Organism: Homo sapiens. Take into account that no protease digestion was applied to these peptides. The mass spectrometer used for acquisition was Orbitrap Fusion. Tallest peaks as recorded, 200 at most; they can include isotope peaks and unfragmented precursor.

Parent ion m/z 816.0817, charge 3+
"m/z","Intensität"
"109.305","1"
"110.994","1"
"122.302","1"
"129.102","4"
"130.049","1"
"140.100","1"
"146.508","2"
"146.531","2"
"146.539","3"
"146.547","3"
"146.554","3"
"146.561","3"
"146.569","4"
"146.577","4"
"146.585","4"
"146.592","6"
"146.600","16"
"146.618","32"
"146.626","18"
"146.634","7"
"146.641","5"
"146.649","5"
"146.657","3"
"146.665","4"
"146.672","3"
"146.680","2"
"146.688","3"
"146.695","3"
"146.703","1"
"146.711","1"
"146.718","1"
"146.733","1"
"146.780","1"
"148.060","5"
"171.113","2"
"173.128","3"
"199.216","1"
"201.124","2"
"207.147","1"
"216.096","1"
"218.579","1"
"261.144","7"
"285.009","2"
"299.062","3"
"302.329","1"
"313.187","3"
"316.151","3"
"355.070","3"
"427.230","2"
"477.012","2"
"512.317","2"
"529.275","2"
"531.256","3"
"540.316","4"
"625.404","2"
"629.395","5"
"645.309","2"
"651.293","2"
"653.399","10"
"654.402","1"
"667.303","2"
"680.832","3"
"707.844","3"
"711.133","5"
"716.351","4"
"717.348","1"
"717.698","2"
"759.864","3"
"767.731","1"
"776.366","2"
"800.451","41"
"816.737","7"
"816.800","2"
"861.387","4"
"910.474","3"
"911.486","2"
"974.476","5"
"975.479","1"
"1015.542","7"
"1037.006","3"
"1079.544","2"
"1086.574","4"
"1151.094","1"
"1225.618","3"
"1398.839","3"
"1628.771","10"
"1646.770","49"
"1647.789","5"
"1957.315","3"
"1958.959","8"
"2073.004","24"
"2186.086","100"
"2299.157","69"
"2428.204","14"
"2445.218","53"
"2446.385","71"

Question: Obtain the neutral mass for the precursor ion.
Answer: Take the m/z, subtract 1.00728, multiply what remains by 3, and you get 2445.223 Da.

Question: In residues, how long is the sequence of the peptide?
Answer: The peptide has 24 residues.

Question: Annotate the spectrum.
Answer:
- 130.049: y1-H2O
- 148.060: y1
- 171.113: b2
- 173.128: internal LS-CO
- 201.124: internal LS
- 216.096: internal SQ
- 261.144: y2
- 313.187: internal PSK
- 316.151: internal SLD
- 427.230: internal PSKGG
- 529.275: b5
- 531.256: b10++
- 540.316: internal PSKGGL
- 645.309: b12++
- 680.832: b13++
- 716.351: b14++
- 759.864: b15++
- 800.451: y8
- 861.387: b8
- 910.474: b9-CH4SO
- 974.476: b9
- 975.479: b9 13C
- 1015.542: y10
- 1037.006: b21++
- 1086.574: y11
- 1225.618: b12-CH4SO
- 1628.771: b16-H2O
- 1646.770: b16
- 1958.959: b19
- 2073.004: b21
- 2186.086: b22
- 2299.157: b23

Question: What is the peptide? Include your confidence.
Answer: GLSRDM(+15.99)QGLSLDAASQPSKGGLLE [99%]

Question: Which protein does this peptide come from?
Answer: Multivesicular body subunit 12A (MVB12A, Q96EY5), residues 161 to 184.